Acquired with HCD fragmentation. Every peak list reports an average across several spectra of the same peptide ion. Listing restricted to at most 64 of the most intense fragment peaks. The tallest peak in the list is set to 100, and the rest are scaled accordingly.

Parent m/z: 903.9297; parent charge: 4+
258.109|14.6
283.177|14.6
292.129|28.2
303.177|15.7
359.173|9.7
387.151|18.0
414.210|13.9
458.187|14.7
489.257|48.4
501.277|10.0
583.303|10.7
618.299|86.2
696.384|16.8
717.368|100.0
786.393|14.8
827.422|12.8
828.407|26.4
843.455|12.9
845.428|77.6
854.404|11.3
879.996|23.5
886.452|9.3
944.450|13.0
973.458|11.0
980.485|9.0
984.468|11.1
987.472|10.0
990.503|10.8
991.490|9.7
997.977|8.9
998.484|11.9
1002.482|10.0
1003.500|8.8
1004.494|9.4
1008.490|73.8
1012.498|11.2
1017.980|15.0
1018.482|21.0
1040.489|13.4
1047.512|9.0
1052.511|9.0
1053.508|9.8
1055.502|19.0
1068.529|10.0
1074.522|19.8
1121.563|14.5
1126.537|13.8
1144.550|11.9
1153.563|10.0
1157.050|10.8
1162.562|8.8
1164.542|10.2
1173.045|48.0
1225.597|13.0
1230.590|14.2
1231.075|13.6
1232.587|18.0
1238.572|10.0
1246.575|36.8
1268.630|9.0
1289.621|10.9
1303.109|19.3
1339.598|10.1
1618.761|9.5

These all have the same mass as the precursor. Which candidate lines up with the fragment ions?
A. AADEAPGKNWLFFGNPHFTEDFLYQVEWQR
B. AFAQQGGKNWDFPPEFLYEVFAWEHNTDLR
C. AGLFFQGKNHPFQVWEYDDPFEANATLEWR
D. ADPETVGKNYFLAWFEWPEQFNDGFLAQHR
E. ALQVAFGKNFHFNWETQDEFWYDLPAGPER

A: AADEAPGKNWLFFGNPHFTEDFLYQVEWQR.

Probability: 99%
Identified fragments: 717.368 [y(5)], 618.299 [y(4)], 845.428 [y(6)], 1008.490 [y(7)], 489.257 [y(3)], 1173.045 [b(21)^2+], 1246.575 [b(22)^2+], 292.129 [YQ internal], 828.407 [y(6)-NH3], 1303.109 [b(23)^2+], 387.151 [b(4)], 696.384 [PGKNWL internal], 303.177 [y(2)], 458.187 [b(5)], 283.177 [PGK internal], 258.109 [b(3)], 1121.563 [y(8)], 1230.590 [y(19)^2+], 414.210 [y(6)-H2O^2+], 1231.075 [y(19)^2+ 13C], 1040.489 [b(10)], 827.422 [y(6)-H2O], 998.484 [y(15)^2+ 13C], 854.404 [b(9)], 1012.498 [a(10)], 1157.050 [y(18)^2+], 583.303 [PGKNW internal], 1153.563 [b(11)], 1618.761 [b(15)], 1052.511 [y(25)^3+], 1268.630 [y(9)], 997.977 [y(15)^2+]